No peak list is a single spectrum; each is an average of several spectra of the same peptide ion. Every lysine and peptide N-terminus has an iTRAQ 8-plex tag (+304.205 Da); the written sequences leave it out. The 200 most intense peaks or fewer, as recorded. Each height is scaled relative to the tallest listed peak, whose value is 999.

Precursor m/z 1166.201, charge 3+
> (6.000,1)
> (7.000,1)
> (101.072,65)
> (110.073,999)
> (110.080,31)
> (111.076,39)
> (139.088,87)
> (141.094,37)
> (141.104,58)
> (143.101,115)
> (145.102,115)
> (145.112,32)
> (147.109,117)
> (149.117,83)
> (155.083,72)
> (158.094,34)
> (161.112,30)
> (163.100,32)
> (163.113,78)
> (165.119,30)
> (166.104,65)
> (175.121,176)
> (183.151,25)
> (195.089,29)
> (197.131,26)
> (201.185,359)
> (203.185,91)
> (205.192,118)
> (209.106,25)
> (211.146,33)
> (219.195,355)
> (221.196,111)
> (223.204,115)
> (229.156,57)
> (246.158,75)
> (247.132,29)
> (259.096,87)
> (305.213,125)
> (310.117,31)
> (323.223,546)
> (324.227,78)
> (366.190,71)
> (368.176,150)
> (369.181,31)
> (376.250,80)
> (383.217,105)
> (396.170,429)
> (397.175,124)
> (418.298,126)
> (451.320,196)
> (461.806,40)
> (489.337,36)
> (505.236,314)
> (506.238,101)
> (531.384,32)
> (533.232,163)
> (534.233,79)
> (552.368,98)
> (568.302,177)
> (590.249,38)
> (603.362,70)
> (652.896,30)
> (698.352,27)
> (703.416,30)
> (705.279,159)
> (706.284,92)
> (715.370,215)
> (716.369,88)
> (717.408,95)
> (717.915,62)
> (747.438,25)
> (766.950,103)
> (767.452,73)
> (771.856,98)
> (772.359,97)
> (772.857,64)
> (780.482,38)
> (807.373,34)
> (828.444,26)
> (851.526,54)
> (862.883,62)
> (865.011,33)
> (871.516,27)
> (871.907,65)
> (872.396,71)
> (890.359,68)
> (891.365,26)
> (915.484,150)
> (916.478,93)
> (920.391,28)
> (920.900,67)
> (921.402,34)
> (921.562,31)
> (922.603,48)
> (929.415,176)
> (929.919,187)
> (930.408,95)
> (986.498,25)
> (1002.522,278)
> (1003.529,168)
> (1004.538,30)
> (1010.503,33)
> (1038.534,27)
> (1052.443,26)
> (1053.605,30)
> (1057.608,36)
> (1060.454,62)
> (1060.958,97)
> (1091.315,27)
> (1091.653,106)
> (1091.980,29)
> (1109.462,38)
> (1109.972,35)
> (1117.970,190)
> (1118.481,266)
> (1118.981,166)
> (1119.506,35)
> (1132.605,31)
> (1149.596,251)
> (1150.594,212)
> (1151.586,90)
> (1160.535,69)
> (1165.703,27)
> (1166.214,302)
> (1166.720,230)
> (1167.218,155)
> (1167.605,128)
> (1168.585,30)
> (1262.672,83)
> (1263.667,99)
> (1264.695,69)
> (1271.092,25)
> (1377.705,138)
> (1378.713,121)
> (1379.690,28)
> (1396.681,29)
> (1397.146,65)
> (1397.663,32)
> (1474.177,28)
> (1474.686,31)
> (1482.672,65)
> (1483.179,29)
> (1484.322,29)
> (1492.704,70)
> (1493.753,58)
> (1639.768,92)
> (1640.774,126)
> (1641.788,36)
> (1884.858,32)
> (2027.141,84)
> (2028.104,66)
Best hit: Q(-17.03)FHHGDGQSFNAEDFDDIFSSIFGQHAR - 0.99
Molecular formula: C149[13C]7H214N43[15N]O49
Monoisotopic mass: 3495.5811 Da
Matched intensity: 48%
Cleavages seen: 17 of 27
Marked peaks: 101.072 (imm(Q)) | 110.073 (imm(H)) | 111.076 (imm(H) M+1) | 158.094 (y1-NH3) | 175.121 (y1) | 246.158 (y2) | 305.213 (intact tag) | 310.117 (int HGD) | 366.190 (y3-NH3) | 383.217 (y3) | 505.236 (b6++) | 568.302 (y5) | 698.352 (y6-NH3) | 715.370 (y6) | 716.369 (y6 M+1) | 771.856 (b11++) | 772.359 (b11++ M+1) | 772.857 (b11++ M+2) | 807.373 (b12++) | 828.444 (y7) | 862.883 (b13-H2O++) | 871.907 (b13++) | 872.396 (b13++ M+1) | 915.484 (y8) | 916.478 (y8 M+1) | 920.391 (b14-H2O++) | 920.900 (b14-NH3++) | 921.402 (b14-NH3++ M+1) | 929.415 (b14++) | 929.919 (b14++ M+1) | 930.408 (b14++ M+2) | 1002.522 (y9) | 1003.529 (y9 M+1) | 1004.538 (y9 M+2) | 1060.454 (b16++) | 1060.958 (b16++ M+1) | 1109.462 (b17-NH3++) | 1109.972 (b17-NH3++ M+1) | 1117.970 (b17++) | 1118.481 (b17++ M+1) | 1118.981 (b17++ M+2) | 1149.596 (y10) | 1150.594 (y10 M+1) | 1151.586 (y10 M+2) | 1160.535 (parent-NH3+++) | 1166.214 (parent+++) | 1262.672 (y11) | 1263.667 (y11 M+1) | 1377.705 (y12) | 1378.713 (y12 M+1) | 1492.704 (y13) | 1639.768 (y14) | 1640.774 (y14 M+1) | 1641.788 (y14 M+2)

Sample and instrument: Taxonomy: Escherichia coli. Fragmentation mode: HCD.